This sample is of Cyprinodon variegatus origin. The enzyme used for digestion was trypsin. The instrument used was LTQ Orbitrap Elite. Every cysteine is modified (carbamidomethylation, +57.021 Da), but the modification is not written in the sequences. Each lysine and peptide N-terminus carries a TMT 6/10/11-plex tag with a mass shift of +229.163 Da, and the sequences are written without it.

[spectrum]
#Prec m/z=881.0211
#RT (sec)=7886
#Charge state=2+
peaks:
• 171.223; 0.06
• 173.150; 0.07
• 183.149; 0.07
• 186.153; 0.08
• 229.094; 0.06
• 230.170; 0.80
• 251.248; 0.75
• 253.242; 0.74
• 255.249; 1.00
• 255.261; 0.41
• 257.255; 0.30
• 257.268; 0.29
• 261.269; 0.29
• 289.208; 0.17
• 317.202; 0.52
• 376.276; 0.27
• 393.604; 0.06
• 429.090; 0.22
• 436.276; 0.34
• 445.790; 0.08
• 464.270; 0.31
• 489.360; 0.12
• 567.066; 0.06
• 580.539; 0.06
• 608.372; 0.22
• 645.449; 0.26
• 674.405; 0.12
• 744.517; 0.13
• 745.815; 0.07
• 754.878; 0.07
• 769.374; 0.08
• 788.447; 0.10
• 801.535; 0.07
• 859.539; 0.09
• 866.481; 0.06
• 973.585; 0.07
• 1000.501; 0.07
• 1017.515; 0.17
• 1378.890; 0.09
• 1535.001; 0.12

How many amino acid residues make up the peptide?
The peptide is 12 residues long.

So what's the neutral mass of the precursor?
1760.028 Da [(m/z − 1.00728) × 2].

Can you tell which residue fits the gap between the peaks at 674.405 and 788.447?
The gap equals 114.042 and corresponds to asparagine (N), which has a residue mass of 114.043.

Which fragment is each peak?
376.276 y1, 489.360 y2, 645.449 y4, 744.517 y5, 859.539 y6, 973.585 y7, 317.202 b1, 464.270 b2, 674.405 b4, 788.447 b5, 1017.515 b7, 1000.501 b7-NH3, 289.208 a1, 436.276 a2, 230.170 intact tag

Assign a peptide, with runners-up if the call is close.
SFPLNNDVGVLK (99%)

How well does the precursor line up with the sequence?
Calculation gives m/z 881.0192, hence an error of +2.2 ppm.